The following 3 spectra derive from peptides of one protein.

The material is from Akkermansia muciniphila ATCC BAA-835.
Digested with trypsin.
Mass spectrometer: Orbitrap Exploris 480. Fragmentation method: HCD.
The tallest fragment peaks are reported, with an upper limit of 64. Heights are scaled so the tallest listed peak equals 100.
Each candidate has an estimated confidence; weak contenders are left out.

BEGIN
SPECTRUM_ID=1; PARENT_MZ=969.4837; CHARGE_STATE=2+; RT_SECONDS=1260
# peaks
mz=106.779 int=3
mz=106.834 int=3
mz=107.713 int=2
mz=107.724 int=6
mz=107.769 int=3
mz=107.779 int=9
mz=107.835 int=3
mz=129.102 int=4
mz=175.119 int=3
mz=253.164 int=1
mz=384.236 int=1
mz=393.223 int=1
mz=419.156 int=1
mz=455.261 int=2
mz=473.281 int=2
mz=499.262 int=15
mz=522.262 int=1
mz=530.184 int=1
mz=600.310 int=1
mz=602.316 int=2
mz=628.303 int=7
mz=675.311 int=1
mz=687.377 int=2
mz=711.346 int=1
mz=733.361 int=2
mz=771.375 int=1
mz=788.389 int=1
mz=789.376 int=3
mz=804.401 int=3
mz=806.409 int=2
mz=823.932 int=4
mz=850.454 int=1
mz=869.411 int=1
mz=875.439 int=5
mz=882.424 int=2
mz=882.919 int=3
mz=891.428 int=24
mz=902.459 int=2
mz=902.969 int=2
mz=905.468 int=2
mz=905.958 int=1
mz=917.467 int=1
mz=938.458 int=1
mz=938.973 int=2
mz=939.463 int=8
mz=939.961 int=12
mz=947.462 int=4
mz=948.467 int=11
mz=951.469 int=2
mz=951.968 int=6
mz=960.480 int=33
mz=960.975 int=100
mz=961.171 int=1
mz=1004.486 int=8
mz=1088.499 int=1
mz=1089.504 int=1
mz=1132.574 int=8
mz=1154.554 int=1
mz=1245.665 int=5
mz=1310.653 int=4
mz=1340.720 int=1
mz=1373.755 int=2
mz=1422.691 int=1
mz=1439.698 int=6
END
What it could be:
- QYGSEKLKEAAMEQVAR - 0.90
Interpreted peaks:
175.119 → y1
473.281 → y4
602.316 → y5
733.361 → y6
804.401 → y7
875.439 → y8
1004.486 → y9
1132.574 → y10
1245.665 → y11
1373.755 → y12
687.377 → y12++
823.932 → y15++
905.468 → y16++
806.409 → b7
882.424 → b16++
419.156 → b4-NH3
675.311 → b6-H2O
788.389 → b7-H2O
789.376 → b7-NH3
917.467 → b8-NH3
960.480 → precursor-H2O++
960.975 → precursor-NH3++
882.919 → b16++ 13C
Further peaks fit a co-eluting peptide: IRNDEPAYETAREFAR (2+, m/z 969.48): b3 384.236, y3 393.223, b4 499.262, b5 628.303, y7 850.454, b9 1088.499, y11 1310.653, y12 1439.698

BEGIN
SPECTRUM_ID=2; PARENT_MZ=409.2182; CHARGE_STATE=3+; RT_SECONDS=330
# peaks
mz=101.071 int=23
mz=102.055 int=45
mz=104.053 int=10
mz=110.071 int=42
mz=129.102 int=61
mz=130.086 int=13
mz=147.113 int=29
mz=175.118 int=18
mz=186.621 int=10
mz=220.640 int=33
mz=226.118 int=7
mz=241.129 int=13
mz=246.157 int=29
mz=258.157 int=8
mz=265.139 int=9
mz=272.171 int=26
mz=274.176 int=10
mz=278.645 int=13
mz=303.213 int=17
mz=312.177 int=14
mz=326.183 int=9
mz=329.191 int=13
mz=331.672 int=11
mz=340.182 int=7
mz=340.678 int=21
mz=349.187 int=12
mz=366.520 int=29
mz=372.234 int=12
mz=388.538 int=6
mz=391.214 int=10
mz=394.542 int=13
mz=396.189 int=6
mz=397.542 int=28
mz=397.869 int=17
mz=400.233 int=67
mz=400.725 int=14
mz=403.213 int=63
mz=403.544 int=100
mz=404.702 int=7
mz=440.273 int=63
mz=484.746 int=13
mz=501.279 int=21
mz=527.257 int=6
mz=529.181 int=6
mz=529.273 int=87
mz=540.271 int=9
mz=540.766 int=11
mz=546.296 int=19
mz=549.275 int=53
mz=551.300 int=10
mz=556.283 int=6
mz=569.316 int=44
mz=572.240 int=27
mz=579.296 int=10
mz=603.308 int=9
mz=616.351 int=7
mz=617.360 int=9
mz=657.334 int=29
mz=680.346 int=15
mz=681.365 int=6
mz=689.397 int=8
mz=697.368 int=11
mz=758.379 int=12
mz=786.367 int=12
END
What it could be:
- TRAAEQEHRK - 0.99
Interpreted peaks:
147.113 → y1
303.213 → y2
440.273 → y3
220.640 → y3++
569.316 → y4
697.368 → y5
349.187 → y5++
484.746 → y8++
258.157 → b2
329.191 → b3
400.233 → b4
529.273 → b5
265.139 → b5++
657.334 → b6
786.367 → b7
540.271 → b9++
129.102 → y1-H2O
130.086 → y1-NH3
551.300 → y4-H2O
680.346 → y5-NH3
340.182 → y5-H2O++
340.678 → y5-NH3++
404.702 → y6-H2O++
241.129 → b2-NH3
372.234 → a4
501.279 → a5
758.379 → a7
403.213 → precursor-H2O+++
403.544 → precursor-NH3+++
101.071 → Q immonium
102.055 → E immonium
110.071 → H immonium

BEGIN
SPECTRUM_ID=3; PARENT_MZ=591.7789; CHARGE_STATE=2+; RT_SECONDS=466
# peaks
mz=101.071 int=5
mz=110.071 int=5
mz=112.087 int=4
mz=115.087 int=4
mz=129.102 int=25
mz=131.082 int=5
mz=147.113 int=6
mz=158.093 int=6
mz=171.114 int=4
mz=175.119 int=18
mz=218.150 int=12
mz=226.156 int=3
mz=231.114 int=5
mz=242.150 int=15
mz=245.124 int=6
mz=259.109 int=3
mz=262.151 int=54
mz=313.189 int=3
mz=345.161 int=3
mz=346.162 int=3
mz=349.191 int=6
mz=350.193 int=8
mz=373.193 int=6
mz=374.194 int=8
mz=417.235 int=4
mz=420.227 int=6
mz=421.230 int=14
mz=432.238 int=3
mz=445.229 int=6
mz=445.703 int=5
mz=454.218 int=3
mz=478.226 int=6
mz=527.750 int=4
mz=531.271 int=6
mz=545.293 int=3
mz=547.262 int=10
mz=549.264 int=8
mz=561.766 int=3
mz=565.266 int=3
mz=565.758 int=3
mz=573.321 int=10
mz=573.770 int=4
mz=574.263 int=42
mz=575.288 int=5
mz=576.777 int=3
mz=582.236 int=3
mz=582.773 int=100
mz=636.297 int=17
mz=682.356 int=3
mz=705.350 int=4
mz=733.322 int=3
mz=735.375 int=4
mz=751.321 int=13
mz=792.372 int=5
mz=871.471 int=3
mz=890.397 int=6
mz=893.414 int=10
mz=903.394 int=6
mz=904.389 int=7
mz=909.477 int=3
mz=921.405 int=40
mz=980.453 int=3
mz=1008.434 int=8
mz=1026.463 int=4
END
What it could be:
- QFRDSASESR - 0.99
Interpreted peaks:
175.119 → y1
262.151 → y2
478.226 → y4
549.264 → y5
636.297 → y6
751.321 → y7
454.218 → y8++
527.750 → y9++
432.238 → b3
547.262 → b4
792.372 → b7
921.405 → b8
1008.434 → b9
158.093 → y1-NH3
245.124 → y2-NH3
890.397 → y8-NH3
445.703 → y8-NH3++
259.109 → b2-NH3
903.394 → b8-H2O
904.389 → b8-NH3
101.071 → a1
893.414 → a8
582.773 → precursor-H2O++
112.087 → R-NH3 immonium

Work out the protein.
Uncharacterized protein (Amuc_1985, B2UNT0).

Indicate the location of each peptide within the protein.
QYGSEKLKEAAMEQVAR (94-110), QFRDSASESR (609-618), TRAAEQEHRK (832-841).

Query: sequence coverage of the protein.
Residue count: 37 covered of 848 total (4%).